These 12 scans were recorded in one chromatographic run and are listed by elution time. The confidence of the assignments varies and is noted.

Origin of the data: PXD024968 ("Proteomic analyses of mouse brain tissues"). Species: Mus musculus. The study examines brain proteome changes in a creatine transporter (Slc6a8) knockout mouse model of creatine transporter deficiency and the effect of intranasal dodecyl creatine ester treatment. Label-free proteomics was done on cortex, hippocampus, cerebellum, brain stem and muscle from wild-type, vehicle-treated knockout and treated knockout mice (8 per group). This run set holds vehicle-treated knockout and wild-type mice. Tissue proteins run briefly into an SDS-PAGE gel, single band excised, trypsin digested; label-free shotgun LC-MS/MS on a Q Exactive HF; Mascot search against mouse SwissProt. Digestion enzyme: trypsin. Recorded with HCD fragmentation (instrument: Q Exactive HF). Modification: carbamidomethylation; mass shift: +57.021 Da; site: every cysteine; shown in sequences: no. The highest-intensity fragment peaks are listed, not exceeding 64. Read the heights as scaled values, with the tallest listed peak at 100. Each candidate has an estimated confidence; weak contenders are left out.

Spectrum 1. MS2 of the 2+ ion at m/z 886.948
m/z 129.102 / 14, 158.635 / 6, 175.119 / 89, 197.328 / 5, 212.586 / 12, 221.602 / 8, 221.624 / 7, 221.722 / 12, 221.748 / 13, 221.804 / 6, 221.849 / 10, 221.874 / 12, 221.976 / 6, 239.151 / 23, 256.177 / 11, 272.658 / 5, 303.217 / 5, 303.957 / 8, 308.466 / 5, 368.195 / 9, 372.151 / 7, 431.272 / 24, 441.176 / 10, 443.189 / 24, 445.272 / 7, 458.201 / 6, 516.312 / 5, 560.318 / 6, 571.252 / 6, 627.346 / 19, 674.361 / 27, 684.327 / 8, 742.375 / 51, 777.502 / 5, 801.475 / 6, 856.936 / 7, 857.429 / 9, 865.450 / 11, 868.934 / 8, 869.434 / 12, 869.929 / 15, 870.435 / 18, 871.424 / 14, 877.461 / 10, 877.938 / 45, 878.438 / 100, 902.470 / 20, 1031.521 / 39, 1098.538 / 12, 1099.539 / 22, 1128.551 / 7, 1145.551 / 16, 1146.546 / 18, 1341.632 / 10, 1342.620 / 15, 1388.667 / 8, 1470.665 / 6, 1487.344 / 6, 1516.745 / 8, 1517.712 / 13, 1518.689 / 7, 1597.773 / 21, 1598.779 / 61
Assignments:
ion	m/z
y1	175.119
b2-NH3	239.151
b2	256.177
y2	303.217
b3-NH3	368.195
int. NEQ	372.151
y3	431.272
y4	560.318
b5	627.346
y5	674.361
b6	742.375
b7	871.424
parent-H2O^2	877.938
parent-NH3^2	878.438
y7	902.470
y8	1031.521
b9	1099.539
y9	1146.546
b11	1342.620
y11	1388.667
b12	1470.665
y12	1517.712
b13	1598.779
First choice: VRELEN(deam)EVENEQKR 99%

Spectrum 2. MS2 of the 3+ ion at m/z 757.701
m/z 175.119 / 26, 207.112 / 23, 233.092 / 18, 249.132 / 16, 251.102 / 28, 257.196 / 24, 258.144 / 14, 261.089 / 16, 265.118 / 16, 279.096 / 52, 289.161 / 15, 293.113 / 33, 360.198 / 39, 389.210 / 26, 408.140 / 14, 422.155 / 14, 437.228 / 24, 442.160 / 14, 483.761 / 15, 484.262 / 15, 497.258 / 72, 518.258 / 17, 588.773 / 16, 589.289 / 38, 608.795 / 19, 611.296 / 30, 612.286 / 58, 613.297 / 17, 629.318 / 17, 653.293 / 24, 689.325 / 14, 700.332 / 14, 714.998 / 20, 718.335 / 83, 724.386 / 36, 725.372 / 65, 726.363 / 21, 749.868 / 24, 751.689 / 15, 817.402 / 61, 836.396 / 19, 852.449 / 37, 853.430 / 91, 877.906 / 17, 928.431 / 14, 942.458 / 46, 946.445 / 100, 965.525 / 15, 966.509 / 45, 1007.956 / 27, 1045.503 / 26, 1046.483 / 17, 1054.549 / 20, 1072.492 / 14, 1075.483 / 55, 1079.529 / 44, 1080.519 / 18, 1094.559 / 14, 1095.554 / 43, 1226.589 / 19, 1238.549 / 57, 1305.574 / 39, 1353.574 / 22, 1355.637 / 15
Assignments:
ion	m/z
y1	175.119
y4^2	249.132
b2	257.196
y2	289.161
y3	360.198
y8^2	483.761
y8^2+i	484.262
y4	497.258
b10^2	588.773
y5	612.286
b11^2	653.293
b6	689.325
y18^3	714.998
y6	725.372
parent-H2O^3	751.689
y7-NH3	836.396
y7	853.430
y15^2	877.906
y8	966.509
y17^2	1007.956
b9	1045.503
y9	1095.554
y10	1226.589
b11	1305.574
y11	1355.637
First choice: KKMEGDLNEMEIQLN(deam)HANR 98%

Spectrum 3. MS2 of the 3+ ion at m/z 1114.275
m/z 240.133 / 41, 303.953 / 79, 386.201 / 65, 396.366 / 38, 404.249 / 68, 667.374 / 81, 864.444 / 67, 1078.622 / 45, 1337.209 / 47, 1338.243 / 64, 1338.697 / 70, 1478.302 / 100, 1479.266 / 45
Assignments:
ion	m/z
b2-NH3	240.133
b3	386.201
y4	404.249
b6	667.374
y26^2	1337.209
First choice: KQEPIAPESISSKPVIVTGLRDTTVSSDSVAK at M+1 60% or other 40%

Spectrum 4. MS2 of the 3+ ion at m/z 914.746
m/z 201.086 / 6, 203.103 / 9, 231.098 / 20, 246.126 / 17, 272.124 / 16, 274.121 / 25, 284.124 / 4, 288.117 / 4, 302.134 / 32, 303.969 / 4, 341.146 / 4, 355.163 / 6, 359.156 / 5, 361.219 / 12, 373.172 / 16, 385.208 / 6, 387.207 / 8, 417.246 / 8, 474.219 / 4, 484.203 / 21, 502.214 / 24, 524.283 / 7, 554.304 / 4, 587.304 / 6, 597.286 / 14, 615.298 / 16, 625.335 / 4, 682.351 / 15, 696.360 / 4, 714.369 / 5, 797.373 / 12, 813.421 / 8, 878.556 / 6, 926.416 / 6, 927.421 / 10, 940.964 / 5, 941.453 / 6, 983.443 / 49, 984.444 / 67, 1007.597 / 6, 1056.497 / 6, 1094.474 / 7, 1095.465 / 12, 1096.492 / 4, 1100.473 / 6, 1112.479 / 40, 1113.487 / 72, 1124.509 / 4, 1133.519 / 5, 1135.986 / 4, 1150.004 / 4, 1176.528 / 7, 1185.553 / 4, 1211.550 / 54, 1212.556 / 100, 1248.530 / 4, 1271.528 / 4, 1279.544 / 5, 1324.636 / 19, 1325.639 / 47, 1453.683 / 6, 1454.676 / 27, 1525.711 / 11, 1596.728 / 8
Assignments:
ion	m/z
y3	417.246
y4	554.304
y5	625.335
y7	813.421
y9	1056.497
y18^2	1100.473
y19^2	1135.986
y10	1185.553
b22-NH3^2	1211.550
y22^2	1279.544
First choice: AITDAAM(ox)MAEELKKEQDTSAHLER + a calcium ion in place of two protons (+37.947 Da) (site open) 20% or AITDAAMM(ox)AEELKKEQDTSAHLER with a calcium ion in place of two protons (+37.947 Da); the site is not settled 20% or other 60%

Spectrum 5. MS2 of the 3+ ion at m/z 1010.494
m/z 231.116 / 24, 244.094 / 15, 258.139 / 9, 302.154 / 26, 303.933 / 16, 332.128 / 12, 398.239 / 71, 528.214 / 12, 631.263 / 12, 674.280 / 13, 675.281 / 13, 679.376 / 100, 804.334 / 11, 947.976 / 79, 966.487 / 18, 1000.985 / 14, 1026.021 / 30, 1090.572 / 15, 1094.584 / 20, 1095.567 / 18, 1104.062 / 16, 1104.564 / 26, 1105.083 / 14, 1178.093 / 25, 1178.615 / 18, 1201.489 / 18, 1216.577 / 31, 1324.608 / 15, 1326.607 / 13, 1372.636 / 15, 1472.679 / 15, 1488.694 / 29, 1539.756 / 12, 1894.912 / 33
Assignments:
ion	m/z
b2	231.116
int. EN	244.094
b3	302.154
int. MAE	332.128
y4	398.239
b5-NH3	528.214
b6	674.280
b6+i	675.281
y7	679.376
y19^2	947.976
y10	966.487
y21^2	1026.021
y11	1094.584
y23^2	1104.062
y23^2+i	1104.564
First choice: VMAENEFGVGVPTETSDAVKASEPPSPPGK at M+2 90%

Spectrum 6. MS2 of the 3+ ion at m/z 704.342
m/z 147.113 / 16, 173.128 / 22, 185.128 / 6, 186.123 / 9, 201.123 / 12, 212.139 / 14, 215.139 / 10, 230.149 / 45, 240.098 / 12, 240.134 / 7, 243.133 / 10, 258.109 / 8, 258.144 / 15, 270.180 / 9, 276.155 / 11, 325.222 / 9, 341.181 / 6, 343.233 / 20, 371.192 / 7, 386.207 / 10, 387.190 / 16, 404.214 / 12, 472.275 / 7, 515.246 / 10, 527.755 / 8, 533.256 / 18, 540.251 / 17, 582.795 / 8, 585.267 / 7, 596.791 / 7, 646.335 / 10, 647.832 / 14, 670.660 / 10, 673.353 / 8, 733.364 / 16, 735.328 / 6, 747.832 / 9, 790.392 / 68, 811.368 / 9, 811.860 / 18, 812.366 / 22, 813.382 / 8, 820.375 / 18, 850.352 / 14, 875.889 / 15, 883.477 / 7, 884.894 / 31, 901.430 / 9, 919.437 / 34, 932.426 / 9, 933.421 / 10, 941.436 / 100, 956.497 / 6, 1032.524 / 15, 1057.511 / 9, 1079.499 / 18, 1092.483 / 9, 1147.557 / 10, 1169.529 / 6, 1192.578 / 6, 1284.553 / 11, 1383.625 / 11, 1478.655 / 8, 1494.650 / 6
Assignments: none made
First choice: no peptide assigned

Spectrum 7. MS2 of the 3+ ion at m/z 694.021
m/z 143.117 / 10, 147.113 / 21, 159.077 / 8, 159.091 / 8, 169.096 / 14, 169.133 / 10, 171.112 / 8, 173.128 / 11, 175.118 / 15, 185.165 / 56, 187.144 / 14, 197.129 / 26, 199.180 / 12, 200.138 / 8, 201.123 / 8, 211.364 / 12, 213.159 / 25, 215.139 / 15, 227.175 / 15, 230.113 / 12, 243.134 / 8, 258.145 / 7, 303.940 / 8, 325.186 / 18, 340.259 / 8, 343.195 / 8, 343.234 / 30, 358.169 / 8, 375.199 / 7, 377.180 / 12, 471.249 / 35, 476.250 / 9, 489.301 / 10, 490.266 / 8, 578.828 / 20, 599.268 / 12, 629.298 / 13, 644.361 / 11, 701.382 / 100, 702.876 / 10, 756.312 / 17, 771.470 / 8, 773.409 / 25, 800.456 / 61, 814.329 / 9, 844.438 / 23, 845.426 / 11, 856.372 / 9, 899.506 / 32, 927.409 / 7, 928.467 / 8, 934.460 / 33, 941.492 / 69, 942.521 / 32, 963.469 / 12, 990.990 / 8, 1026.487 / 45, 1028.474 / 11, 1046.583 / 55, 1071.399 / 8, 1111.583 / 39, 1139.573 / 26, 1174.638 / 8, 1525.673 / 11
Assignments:
ion	m/z
y1	147.113
a2	185.165
b2	213.159
y3	343.234
y9^2	471.249
int. PAETAE	599.268
y6	644.361
y7	773.409
y8	844.438
b8	856.372
y18^2	934.460
y9	941.492
y19^2	990.990
b10	1026.487
y11	1111.583
b11	1139.573
First choice: VLASNEYGIGLPAETAEPVK + a sodium ion in place of a proton (+21.982 Da) (site open) 90%

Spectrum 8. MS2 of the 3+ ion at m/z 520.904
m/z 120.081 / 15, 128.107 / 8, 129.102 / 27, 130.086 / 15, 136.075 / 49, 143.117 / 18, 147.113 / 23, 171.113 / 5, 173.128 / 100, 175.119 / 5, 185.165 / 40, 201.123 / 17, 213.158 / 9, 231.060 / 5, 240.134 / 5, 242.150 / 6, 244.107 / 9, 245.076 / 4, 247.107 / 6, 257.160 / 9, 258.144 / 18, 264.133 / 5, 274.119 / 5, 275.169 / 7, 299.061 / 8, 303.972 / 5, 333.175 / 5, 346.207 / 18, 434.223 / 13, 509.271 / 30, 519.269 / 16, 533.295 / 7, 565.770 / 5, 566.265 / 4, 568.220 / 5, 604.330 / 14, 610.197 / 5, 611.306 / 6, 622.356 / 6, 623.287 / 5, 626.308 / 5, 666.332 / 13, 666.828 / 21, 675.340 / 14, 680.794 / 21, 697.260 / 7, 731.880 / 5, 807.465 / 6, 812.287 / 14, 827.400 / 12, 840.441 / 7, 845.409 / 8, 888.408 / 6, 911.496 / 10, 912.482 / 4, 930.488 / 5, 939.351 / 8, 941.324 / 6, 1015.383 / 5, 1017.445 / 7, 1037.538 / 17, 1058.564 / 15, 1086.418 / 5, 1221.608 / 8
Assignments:
ion	m/z
y1-H2O	129.102
y1-NH3	130.086
Imm-Y	136.075
y1	147.113
a2	173.128
b2	201.123
int. DD	231.060
y2-H2O	257.160
y2-NH3	258.144
y2	275.169
y3	346.207
y4	509.271
y9^2	565.770
y5	622.356
y10^2	623.287
y11^2	680.794
y7	888.408
b8	939.351
y8	1017.445
First choice: SIDDLEDELYAQK and a sodium ion in place of a proton (+21.982 Da), position not fixed by the fragments 90%

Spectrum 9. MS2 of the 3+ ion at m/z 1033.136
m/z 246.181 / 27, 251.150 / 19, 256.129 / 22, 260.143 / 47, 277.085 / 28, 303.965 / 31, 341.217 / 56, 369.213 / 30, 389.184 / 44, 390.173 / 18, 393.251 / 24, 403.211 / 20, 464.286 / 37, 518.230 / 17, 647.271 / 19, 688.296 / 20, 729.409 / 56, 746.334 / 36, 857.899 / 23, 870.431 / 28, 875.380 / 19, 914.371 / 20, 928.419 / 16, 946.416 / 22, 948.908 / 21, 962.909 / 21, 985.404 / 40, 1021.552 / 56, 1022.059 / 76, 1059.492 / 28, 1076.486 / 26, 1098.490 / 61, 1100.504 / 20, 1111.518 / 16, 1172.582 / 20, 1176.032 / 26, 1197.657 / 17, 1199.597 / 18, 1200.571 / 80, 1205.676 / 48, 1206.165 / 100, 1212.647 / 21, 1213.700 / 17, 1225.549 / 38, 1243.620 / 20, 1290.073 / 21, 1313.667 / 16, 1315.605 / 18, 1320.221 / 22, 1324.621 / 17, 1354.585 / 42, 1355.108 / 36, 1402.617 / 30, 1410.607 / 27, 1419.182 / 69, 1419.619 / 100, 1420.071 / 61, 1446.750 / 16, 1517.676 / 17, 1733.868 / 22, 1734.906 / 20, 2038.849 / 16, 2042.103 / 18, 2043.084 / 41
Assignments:
ion	m/z
y2	246.181
b2	260.143
b3	389.184
y3	393.251
y4	464.286
b4	518.230
b5	647.271
b6	746.334
y7	870.431
b7	875.380
b8-H2O	928.419
b8	946.416
b9	1059.492
y19^2	1076.486
b10	1172.582
y10	1200.571
b11	1243.620
y24^2	1355.108
y25-H2O^2	1410.607
y25^2	1419.619
y18	2038.849
First choice: MKEEEVEALLAGQEDSNGCINYEAFVK plus an aluminium ion in place of three protons (+23.958 Da), site not determined 90%

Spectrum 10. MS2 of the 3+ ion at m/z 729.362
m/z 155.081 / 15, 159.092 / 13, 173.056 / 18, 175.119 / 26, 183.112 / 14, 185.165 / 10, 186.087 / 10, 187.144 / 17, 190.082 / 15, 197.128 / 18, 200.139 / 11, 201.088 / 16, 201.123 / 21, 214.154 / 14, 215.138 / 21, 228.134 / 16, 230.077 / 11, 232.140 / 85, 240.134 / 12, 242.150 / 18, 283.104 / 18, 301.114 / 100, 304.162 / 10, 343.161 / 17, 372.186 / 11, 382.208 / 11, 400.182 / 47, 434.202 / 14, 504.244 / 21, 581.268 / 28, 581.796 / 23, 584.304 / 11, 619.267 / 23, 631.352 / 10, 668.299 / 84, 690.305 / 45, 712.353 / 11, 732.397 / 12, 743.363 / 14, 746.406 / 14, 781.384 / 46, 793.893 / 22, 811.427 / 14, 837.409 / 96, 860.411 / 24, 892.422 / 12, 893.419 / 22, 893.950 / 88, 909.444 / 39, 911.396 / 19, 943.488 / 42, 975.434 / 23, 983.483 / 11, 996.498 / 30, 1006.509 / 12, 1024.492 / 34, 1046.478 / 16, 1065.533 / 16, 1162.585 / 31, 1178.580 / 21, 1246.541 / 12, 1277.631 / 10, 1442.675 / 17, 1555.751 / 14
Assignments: none made
First choice: no confident match

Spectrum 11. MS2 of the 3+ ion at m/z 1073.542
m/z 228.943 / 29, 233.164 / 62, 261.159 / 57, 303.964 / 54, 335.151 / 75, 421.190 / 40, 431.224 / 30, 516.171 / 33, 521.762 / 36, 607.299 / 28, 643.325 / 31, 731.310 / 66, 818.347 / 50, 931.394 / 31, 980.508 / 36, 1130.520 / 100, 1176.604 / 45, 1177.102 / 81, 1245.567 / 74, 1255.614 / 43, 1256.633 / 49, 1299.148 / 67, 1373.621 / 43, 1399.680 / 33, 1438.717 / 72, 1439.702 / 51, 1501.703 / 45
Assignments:
ion	m/z
a2	233.164
b2	261.159
y2	335.151
b3	421.190
y6	731.310
y7	818.347
y11	1130.520
y21^2	1176.604
y21^2+i	1177.102
y12	1245.567
y23^2	1255.614
y24^2	1299.148
y13	1373.621
y14	1501.703
First choice: FLCTVSGTPVIEIIWQKDGAALSPSPDCR at M+1 90%

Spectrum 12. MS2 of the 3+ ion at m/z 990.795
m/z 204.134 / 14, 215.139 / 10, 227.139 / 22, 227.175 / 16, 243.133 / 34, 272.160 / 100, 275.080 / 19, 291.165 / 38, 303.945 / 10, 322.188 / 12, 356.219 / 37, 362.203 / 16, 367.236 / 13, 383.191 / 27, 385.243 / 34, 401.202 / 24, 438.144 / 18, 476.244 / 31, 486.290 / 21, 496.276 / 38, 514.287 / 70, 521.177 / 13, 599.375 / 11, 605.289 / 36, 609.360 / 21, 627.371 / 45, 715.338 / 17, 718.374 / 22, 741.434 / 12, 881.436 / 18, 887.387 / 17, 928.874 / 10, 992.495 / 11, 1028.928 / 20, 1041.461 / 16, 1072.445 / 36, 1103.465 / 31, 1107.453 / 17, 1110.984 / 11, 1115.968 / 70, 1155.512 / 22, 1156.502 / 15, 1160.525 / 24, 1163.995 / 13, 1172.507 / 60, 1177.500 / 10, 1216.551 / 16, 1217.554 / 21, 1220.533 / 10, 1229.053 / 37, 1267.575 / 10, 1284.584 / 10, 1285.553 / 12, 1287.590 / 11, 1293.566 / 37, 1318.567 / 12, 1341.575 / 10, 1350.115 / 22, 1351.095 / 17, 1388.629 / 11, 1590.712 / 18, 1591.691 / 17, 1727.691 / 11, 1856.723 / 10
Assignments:
ion	m/z
y2	204.134
int. LE-CO	215.139
int. IL	227.175
int. LE	243.133
b3	272.160
int. NC	275.080
y3	291.165
int. ILE	356.219
y4	362.203
b4-H2O	367.236
b4	385.243
int. YNC	438.144
y5	476.244
a5	486.290
b5-H2O	496.276
b5	514.287
a6	599.375
y6	605.289
b6-H2O	609.360
b6	627.371
y7	718.374
y8	881.436
y16^2	928.874
y18^2	1028.928
y9	1041.461
y19^2	1072.445
y20-NH3^2	1107.453
y20^2	1115.968
y10	1155.512
y21-NH3^2	1163.995
y21^2	1172.507
y22-NH3^2	1220.533
y22^2	1229.053
y23^2	1293.566
y11	1318.567
y24^2	1350.115
y15	1727.691
y16	1856.723
First choice: SAILEILSSTVEDSGQYNCYIENASGK with a sodium ion in place of a proton (+21.982 Da); the site is not settled 90%